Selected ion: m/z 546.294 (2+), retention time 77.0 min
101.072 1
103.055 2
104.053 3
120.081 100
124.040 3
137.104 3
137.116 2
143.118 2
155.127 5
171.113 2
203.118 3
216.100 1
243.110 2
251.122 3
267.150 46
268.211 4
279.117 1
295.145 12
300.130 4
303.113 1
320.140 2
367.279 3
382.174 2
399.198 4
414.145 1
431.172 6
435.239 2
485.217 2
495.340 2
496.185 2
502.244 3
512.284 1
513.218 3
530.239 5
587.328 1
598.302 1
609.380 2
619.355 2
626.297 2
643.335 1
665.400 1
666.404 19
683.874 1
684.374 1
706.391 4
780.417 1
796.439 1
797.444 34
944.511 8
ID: FFMGNQVLK[+8.0142] - confident
Mods: a heavy SILAC label on K9
Chemical formula: C45[13C]6H78N10[15N]2O12S
Bond coverage: 8 of 8
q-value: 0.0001
Stretches of unproven order: none
Interpreted peaks: 101.072 = immonium Q, 104.053 = immonium M, 120.081 = immonium F, 137.116 = y1-H2O, 155.127 = y1, 243.110 = int. NQ, 251.122 = int. FM-CO, 267.150 = a2, 268.211 = y2, 279.117 = int. FM, 295.145 = b2, 300.130 = int. GNQ, 303.113 = int. MGN, 367.279 = y3, 399.198 = int. GNQV, 431.172 = int. MGNQ, 495.340 = y4, 609.380 = y5, 666.404 = y6, 780.417 = y7-NH3, 797.444 = y7, 944.511 = y8

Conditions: The sample analysed here came from Homo sapiens. The sample: strain: MKN-45; material: cells; health: stomach cancer; fraction: fraction 7. Proteolytic enzyme: trypsin. Fragment spectra were generated by HCD and measured on Q Exactive.